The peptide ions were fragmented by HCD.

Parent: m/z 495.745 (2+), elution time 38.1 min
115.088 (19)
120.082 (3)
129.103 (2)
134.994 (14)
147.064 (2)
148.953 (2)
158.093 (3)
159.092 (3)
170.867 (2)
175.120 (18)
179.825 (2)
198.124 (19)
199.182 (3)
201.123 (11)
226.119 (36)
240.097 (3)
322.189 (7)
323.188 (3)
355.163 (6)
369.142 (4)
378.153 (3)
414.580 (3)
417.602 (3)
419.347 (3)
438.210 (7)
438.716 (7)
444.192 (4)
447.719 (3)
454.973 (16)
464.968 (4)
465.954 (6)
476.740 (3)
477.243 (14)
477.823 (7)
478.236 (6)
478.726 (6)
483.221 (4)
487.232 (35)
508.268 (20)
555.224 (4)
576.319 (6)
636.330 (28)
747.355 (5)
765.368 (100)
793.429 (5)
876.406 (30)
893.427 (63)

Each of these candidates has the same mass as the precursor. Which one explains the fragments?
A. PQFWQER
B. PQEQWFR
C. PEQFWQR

B, PQEQWFR. Matched b and y ion counts: 4 for A, 9 for B and 4 for C.

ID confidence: near certain
Assignments:
- 765.368: y_5
- 893.427: y_6
- 226.119: b_2
- 487.232: parent-NH3²⁺
- 876.406: y_6-NH3
- 636.330: y_4
- 508.268: y_3
- 198.124: a_2
- 175.120: y_1
- 438.716: y_6-H2O²⁺ M+1
- 438.210: y_6-H2O²⁺
- 322.189: y_2
- 355.163: b_3
- 747.355: y_5-H2O
- 483.221: b_4
- 444.192: internal EQW
- 159.092: Imm-W
- 120.082: Imm-F
- 158.093: y_1-NH3